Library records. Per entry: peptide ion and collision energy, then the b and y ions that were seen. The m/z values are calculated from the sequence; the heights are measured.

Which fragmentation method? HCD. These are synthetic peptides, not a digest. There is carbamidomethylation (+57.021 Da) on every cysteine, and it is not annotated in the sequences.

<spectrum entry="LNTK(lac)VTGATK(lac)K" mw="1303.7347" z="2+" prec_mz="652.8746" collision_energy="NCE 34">
<mz>147.11 228.13 329.18 347.23 448.28 488.79 519.31 529.30 539.31 576.34 677.38 776.45 958.52 976.57 1077.61 1191.66</mz>
<rel_int>106 330 121 192 180 41 79 75 82 280 999 839 22 328 353 83</rel_int>
<label>"y1" "b2" "b3" "y2" "y3" "y8^2" "y4" "b4" "y9^2" "y5" "y6" "y7" "b9" "y8" "y9" "y10"</label>
</spectrum>

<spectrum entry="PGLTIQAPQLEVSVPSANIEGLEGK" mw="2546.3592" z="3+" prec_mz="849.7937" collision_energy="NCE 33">
<mz>147.11 204.13 268.17 333.18 369.21 482.30 503.28 557.79 610.36 632.33 681.39 745.41 859.45 906.50 930.49 1017.52 1019.59 1114.57 1148.63 1300.67</mz>
<rel_int>112 72 27 36 62 88 130 146 166 89 315 41 55 178 65 108 103 999 178 84</rel_int>
<label>"y1" "y2" "b3" "y3" "b4" "b5" "y5" "y11^2" "b6" "y6" "b7" "y7" "y8" "b9" "y9" "y10" "b10" "y11" "b11" "y13"</label>
</spectrum>

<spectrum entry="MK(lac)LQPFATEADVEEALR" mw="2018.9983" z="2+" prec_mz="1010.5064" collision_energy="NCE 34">
<mz>175.12 288.20 332.16 359.24 445.25 488.28 573.31 617.33 716.39 724.36 831.42 902.46 1031.50 1132.55 1203.59 1350.65 1447.71 1575.76 1688.85</mz>
<rel_int>107 23 618 40 253 48 36 38 174 18 41 93 75 158 132 78 999 61 107</rel_int>
<label>"y1" "y2" "b2" "y3" "b3" "y4" "b4" "y5" "y6" "y13^2" "y7" "y8" "y9" "y10" "y11" "y12" "y13" "y14" "y15"</label>
</spectrum>

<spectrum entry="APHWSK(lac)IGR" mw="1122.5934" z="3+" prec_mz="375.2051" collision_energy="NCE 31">
<mz>169.10 175.12 232.14 246.62 273.17 306.16 316.69 345.22 390.20 478.26 492.24 526.79 545.34 579.27 632.37 779.38 818.45 955.51</mz>
<rel_int>108 999 886 5 74 153 9 793 73 357 65 496 155 97 192 133 388 11</rel_int>
<label>"b2" "y1" "y2" "b4^2" "y4^2" "b3" "y5^2" "y3" "b6^2" "y7^2" "b4" "y8^2" "y4" "b5" "y5" "b6" "y6" "y7"</label>
</spectrum>

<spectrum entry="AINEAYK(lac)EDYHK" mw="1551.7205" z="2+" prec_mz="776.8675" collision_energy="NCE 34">
<mz>147.11 185.13 284.17 299.17 428.21 446.21 447.24 499.25 527.75 562.26 563.26 662.31 684.81 691.30 891.42 1054.48 1125.52 1254.56 1368.61</mz>
<rel_int>175 485 522 426 235 40 446 47 51 326 179 29 44 391 604 999 766 283 384</rel_int>
<label>"y1" "b2" "y2" "b3" "b4" "y6^2" "y3" "b5" "y7^2" "y4" "y8^2" "b6" "y10^2" "y5" "y6" "y7" "y8" "y9" "y10"</label>
</spectrum>

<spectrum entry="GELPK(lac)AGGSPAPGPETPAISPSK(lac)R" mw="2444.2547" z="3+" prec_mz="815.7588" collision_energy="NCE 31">
<mz>175.12 187.07 280.16 299.17 300.16 323.68 375.24 380.22 435.22 464.27 514.79 559.32 579.31 596.30 627.84 646.35 656.35 668.36 704.88 740.39 759.44 788.92 830.47 869.44 927.53 992.50 1028.57 1037.53 1134.58 1191.60 1254.67 1408.74 1479.78</mz>
<rel_int>292 700 18 477 303 55 25 22 49 272 88 344 99 62 188 482 132 121 547 28 290 48 112 140 999 34 245 165 11 99 132 118 79</rel_int>
<label>"y1" "b2" "y4^2" "b5^2" "b3" "y5^2" "y2" "y6^2" "b9^2" "y8^2" "y9^2" "y4" "y10^2" "b13^2" "y11^2" "y5" "y12^2" "b6" "y13^2" "y14^2" "y6" "y15^2" "y7" "b9" "y8" "b21^2" "y9" "b11" "b12" "b13" "y11" "y13" "y14"</label>
</spectrum>

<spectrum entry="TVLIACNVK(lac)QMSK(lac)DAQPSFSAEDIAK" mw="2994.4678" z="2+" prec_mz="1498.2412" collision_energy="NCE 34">
<mz>147.11 201.12 218.15 314.21 427.29 446.26 575.30 646.34 733.37 880.44 967.47 1064.53 1378.65 1665.80</mz>
<rel_int>64 226 90 331 86 85 123 134 245 100 78 999 85 137</rel_int>
<label>"y1" "b2" "y2" "b3" "b4" "y4" "y5" "y6" "y7" "y8" "y9" "y10" "y13" "y15"</label>
</spectrum>

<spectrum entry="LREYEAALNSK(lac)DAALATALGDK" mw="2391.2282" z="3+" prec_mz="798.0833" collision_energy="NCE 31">
<mz>147.11 262.14 270.19 319.16 338.19 346.17 381.69 394.73 399.24 417.21 430.25 432.25 503.28 530.77 562.30 574.29 604.33 623.34 666.85 674.35 675.37 691.34 731.86 762.38 767.38 780.42 788.45 802.90 815.94 833.42 859.49 894.96 915.98 930.53 946.50 997.51 1037.54 1045.55 1060.54 1123.57 1147.57 1245.67 1332.70 1347.69 1446.74 1533.75 1604.79</mz>
<rel_int>278 117 71 366 11 33 52 4 59 114 112 279 219 13 91 120 394 32 19 34 741 244 206 335 68 208 656 66 22 999 519 7 18 336 461 42 3 976 382 7 332 150 78 4 38 12 63</rel_int>
<label>"y1" "y2" "b2" "y3" "y7^2" "b5^2" "b6^2" "y8^2" "b3" "b7^2" "y9^2" "y4" "y5" "b9^2" "b4" "b10^2" "y6" "y12^2" "y13^2" "b11^2" "y7" "b5" "b12^2" "b6" "b13^2" "y15^2" "y8" "b14^2" "y16^2" "b7" "y9" "b16^2" "y18^2" "y10" "b8" "y19^2" "b19^2" "y11" "b9" "b21^2" "b10" "y12" "y13" "b11" "y14" "b13" "b14"</label>
</spectrum>